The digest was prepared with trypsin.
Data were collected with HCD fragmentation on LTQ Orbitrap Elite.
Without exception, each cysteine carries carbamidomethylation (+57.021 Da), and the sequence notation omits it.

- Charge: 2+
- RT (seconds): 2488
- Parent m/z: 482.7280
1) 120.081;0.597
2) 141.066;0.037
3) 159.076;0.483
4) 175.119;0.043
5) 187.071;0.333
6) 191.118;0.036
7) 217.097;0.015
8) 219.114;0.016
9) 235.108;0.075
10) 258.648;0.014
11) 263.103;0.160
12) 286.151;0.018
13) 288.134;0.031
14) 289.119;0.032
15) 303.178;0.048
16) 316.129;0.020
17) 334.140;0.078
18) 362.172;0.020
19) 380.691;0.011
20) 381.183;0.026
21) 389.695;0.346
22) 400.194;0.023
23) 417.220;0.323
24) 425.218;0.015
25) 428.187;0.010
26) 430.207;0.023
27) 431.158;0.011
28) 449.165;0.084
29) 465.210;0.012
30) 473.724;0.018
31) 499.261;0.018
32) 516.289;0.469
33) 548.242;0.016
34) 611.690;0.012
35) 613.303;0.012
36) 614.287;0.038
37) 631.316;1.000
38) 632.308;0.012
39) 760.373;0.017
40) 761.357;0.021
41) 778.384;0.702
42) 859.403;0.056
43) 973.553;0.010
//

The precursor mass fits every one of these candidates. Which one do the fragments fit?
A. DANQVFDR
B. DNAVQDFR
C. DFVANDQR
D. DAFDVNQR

Best fit: D
b and y ions matched: 5 for A, 2 for B, 5 for C and 12 for D.

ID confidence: very high
Ions assigned:
- y1, 175.119
- y2, 303.178
- y3, 417.220
- y4, 516.289
- y4^2, 258.648
- y5, 631.316
- y6, 778.384
- y6^2, 389.695
- y7^2, 425.218
- b2, 187.071
- b3, 334.140
- b4, 449.165
- y2-NH3, 286.151
- y3-NH3, 400.194
- y4-NH3, 499.261
- y5-H2O, 613.303
- y5-NH3, 614.287
- y6-H2O, 760.373
- y6-NH3, 761.357
- y6-H2O^2, 380.691
- y6-NH3^2, 381.183
- b3-H2O, 316.129
- b4-H2O, 431.158
- a2, 159.076
- precursor-H2O^2, 473.724
- int AF-CO, 191.118
- int AF, 219.114
- int FD-CO, 235.108
- int FD, 263.103
- int FDV, 362.172
- Imm-F, 120.081